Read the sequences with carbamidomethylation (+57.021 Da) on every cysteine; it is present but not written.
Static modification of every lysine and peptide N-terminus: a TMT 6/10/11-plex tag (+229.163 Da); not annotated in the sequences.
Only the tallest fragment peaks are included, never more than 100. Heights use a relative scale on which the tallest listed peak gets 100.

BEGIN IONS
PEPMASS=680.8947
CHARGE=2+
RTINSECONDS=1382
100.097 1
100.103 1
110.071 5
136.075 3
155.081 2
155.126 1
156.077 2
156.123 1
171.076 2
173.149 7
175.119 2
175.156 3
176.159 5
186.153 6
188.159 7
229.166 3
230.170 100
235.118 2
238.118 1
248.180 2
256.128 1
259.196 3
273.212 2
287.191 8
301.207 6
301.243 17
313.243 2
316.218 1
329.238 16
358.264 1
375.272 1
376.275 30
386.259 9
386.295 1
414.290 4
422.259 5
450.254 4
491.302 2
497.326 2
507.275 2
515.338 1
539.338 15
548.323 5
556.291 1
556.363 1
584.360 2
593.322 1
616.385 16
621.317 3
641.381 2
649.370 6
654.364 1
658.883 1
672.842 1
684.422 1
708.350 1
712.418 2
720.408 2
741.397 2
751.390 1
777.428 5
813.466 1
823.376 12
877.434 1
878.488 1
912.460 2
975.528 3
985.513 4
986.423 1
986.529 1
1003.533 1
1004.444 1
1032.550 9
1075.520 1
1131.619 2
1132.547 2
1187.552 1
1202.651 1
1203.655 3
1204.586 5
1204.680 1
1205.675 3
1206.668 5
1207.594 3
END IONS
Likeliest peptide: VGPTGATGDK (0.99)
Modified residues: only the fixed ones; Chemical formula: C53[13C]8H103N13[15N]2O19; Monoisotopic mass: 1359.7764 Da; Precursor mass error: -1.1 ppm; Backbone bonds with an ion: 8 of 9; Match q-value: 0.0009; Protein's organism: Homo sapiens
Peak identities: whole tag at 230.170, y1 at 376.275, a1 at 301.243, b1 at 329.238, b2 at 386.259, y9 at 1032.550, y4 at 649.370, y3 at 548.323, y6 at 777.428, b9 at 985.513, y8 at 975.528, b5 at 641.381, b6 at 712.418, y5 at 720.408, y2 at 491.302, b4 at 584.360, a4 at 556.363, a6 at 684.422, a2 at 358.264, int(GPT) at 256.128, int(GPT-H2O) at 238.118, b7 at 813.466
Likely interfering peptide: GYGNSDYK, charge 2, m/z 681.36; its peaks: b2 at 450.254, b3 at 507.275, y2 at 539.338, b4 at 621.317, y3 at 654.364, b5 at 708.350, y4 at 741.397, b6 at 823.376, y6 at 912.460, y7 at 1075.520

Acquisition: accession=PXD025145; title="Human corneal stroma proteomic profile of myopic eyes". Taxonomy: Homo sapiens. Experimental condition: run type: fraction series; material: corneal stroma tissue (surgical lenticule); clinical group: myopia; tmt channels: low myopia (3 pools) and high myopia (3 pools); fraction: fraction 5. Cleavage enzyme: trypsin. Instrument and fragmentation method: Q Exactive, HCD.